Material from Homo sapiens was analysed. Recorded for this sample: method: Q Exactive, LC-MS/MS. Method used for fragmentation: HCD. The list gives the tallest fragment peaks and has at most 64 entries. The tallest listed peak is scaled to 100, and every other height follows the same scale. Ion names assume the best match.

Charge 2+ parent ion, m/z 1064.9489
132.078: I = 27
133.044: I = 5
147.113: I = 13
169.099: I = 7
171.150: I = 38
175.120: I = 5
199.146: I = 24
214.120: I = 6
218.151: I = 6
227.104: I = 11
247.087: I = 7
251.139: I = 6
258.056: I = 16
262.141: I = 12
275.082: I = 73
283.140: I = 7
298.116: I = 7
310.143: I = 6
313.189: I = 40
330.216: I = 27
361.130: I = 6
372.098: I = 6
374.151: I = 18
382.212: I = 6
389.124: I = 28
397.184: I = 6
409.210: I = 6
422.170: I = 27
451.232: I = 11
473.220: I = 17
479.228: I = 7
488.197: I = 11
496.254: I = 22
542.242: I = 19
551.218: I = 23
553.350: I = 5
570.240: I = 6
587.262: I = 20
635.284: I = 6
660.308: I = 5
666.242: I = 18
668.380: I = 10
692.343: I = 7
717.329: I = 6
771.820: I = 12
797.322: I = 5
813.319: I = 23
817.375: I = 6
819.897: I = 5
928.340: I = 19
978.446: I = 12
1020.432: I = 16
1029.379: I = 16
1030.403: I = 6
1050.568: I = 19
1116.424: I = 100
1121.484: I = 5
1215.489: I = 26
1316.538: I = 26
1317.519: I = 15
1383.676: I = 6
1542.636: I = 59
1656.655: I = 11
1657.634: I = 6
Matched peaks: 133.044: Imm-C(cam); 147.113: y1; 171.150: a2; 199.146: b2; 214.120: int(VN); 227.104: int(PE); 247.087: int(NC[+57.0215]-CO); 262.141: y2; 275.082: int(NC[+57.0215]); 313.189: b3; 374.151: int(VNC[+57.0215]); 389.124: int(NC[+57.0215]N); 422.170: y3; 473.220: b4; 488.197: int(VNC[+57.0215]N); 551.218: y4; 570.240: b5-NH3; 587.262: b5; 666.242: y5; 771.820: y13 2+; 813.319: y6; 928.340: y7; 1029.379: y8; 1116.424: y9; 1215.489: y10; 1316.538: y11; 1542.636: y13; 1656.655: y14
Assignment: VVNC[+57.0215]NPETVSTDFDEC[+57.0215]DK
Match probability: 0.99
Modified residues: carbamidomethylation on C4 and carbamidomethylation on C16; Chemical formula: C86H133N23O36S2; Bonds covered: 15 of 17; Measured neutral mass: 2127.883 Da; Order not fixed by the main ion series: P6-E7